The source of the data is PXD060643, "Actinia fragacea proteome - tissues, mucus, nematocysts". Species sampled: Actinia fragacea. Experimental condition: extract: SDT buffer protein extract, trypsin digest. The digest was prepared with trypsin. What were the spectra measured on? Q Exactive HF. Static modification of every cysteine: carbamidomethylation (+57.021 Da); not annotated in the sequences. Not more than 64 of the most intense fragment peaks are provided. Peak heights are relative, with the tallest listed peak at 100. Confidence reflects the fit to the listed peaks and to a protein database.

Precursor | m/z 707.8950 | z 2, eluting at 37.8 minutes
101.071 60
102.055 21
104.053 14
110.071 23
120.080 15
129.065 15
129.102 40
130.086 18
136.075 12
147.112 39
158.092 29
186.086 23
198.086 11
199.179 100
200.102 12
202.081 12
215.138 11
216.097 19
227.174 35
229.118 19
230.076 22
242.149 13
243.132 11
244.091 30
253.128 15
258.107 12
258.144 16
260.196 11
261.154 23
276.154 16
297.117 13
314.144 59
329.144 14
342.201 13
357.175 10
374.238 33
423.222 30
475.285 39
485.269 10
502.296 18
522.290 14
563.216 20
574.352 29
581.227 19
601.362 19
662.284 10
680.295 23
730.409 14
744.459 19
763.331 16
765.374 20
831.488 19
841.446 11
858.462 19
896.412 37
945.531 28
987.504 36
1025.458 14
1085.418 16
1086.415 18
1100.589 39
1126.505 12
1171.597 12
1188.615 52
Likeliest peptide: IIDQNSGIVTLNK
Confidence: fairly confident
Modified residues: none | Mass error: -5.2 ppm | Backbone bonds with an ion: 10 of 12 | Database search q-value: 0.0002 | Protein: Protocadherin-like protein (LOC116305383, A0A6P8IZC5) | Position in protein: 411-423 | Termini: one end was not made by the enzyme | Order not fixed by the main ion series: G7-I8
Fragment assignments:
- imm(Q), 101.071
- y1-H2O, 129.102
- y1-NH3, 130.086
- y1, 147.112
- a2, 199.179
- b2, 227.174
- int. SGI, 258.144
- y2, 261.154
- b3, 342.201
- int. IDQ, 357.175
- y3, 374.238
- y4, 475.285
- y5, 574.352
- y7, 744.459
- y8, 831.488
- y9, 945.531
- y11-NH3, 1171.597
- y11, 1188.615